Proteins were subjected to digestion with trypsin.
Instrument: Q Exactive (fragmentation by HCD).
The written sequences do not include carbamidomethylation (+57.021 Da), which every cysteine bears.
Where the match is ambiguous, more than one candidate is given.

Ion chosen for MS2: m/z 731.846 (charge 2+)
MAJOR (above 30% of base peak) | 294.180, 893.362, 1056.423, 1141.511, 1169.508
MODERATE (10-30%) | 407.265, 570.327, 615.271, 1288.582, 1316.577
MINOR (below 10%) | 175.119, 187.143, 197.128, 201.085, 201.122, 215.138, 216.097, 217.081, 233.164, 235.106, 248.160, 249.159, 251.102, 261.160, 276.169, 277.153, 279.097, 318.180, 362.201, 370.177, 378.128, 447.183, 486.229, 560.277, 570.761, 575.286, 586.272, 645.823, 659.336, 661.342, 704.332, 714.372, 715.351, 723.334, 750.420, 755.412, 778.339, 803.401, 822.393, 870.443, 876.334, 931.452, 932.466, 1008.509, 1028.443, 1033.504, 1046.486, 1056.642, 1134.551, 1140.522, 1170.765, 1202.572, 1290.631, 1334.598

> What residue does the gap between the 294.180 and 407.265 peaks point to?
Gap: 113.085 | Match: leucine or isoleucine (L/I) | Residue mass: 113.084

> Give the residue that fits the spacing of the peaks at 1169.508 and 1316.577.
gap=147.069; residue=phenylalanine (F); residue mass=147.068

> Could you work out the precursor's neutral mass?
1461.677 Da, from (m/z − 1.00728) × 2.

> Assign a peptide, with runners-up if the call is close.
RAEEEYDYLFK
ID confidence: 0.99

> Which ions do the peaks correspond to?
[(201.085, "int(AE)"), (233.164, "int(LF-28)"), (251.102, "int(YD-28)"), (261.160, "int(LF)"), (276.169, "y_2-18"), (277.153, "y_2-17"), (279.097, "int(YD)"), (294.180, "y_2"), (407.265, "y_3"), (447.183, "b_7^2+"), (486.229, "b_4"), (570.327, "y_4"), (615.271, "b_5"), (723.334, "prec-17^2+"), (778.339, "b_6"), (876.334, "b_7-17"), (893.362, "b_7"), (1056.423, "b_8"), (1141.511, "a_9"), (1169.508, "b_9"), (1288.582, "y_10-18"), (1316.577, "b_10")]

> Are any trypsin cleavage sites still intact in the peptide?
The chain stayed uncut after R1, which makes 1.

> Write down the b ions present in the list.
b4, b5, b6, b7, b8, b9 and b10.

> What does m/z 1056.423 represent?
mz=1056.423; ion=b_8; description=the first 8 residues (RAEEEYDY), charge 1+